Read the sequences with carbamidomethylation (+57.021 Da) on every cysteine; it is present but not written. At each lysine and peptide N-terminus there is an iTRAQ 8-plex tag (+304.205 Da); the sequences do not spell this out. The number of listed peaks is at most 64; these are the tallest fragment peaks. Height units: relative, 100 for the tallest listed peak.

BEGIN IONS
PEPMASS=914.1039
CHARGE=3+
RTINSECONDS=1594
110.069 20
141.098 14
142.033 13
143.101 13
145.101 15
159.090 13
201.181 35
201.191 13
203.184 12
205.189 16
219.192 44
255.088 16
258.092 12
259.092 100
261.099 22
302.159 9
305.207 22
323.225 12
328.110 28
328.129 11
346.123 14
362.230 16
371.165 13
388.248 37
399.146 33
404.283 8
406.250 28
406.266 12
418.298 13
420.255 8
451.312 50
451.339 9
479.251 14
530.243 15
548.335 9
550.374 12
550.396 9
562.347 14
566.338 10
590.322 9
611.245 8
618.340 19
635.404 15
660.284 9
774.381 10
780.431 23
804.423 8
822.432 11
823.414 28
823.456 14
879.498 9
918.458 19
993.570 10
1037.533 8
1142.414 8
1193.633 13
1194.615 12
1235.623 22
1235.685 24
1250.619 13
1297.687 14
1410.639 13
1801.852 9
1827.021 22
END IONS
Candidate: TPDWNFAGHCGPWSPCDK
Confidence: 99%
PTMs: only the fixed ones
Elemental formula: C108[13C]14H174N32[15N]2O34S2
Calculated mass: 2739.2784 Da
Precursor error: +4.2 ppm
Backbone bonds with an ion: 9 of 17
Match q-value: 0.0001
Protein match: Acidic endochitinase (DS421_19g668200, A0A6B9VCC1)
Location: 70-87
Organism: Arachis hypogaea
Order taken from the database: P2-D3, F6-H9, G11-S14, P15-C16
Ion assignments: imm. H at 110.069 | imm. W at 159.090 | b1 at 406.266 | y1 at 451.312 | y2-H2O at 548.335 | y2 at 566.338 | b3 at 618.340 | b4 at 804.423 | y4 at 823.414 | b5 at 918.458 | y8 at 1250.619 | y9 at 1410.639

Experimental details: Source species: Arachis hypogaea. Sample conditions: run type: fraction series; material: shell; extract: high-pH reversed-phase peptide fraction; itraq channels: mixed treatment conditions. Proteolysis was carried out with trypsin. Data acquired on TripleTOF 5600.